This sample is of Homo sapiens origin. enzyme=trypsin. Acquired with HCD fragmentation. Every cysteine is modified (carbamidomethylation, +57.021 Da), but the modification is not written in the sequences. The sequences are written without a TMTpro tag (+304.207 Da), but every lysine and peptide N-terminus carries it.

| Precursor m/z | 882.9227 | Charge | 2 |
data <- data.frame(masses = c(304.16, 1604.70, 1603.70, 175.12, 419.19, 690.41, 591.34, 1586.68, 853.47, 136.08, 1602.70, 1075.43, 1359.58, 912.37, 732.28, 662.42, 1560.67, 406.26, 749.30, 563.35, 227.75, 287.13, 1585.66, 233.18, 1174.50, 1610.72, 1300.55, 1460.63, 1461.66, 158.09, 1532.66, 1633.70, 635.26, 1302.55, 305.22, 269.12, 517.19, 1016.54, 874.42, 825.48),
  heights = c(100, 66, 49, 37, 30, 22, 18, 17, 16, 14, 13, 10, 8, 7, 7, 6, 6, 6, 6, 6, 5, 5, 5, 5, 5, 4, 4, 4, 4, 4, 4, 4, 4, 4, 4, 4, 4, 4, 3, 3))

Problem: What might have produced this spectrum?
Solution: {"TGQVYYNTDDER": "confident, 99%"}

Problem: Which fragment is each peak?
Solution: 136.08 immonium Y; 158.09 y1-NH3; 175.12 y1; 287.13 y2-NH3; 304.16 y2; 305.22 tag ion; 406.26 b1; 419.19 y3; 517.19 y4-NH3; 563.35 a3; 591.34 b3; 635.26 y5; 662.42 a4; 690.41 b4; 732.28 y6-NH3; 749.30 y6; 825.48 a5; 853.47 b5; 874.42 prec-NH3²⁺; 912.37 y7; 1016.54 b6; 1075.43 y8; 1174.50 y9; 1302.55 y10; 1359.58 y11; 1461.66 b10

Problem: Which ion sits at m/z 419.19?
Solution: The peak at m/z 419.19 belongs to y3, i.e. the last 3 residues (DER), charge 1+.

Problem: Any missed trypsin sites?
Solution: None.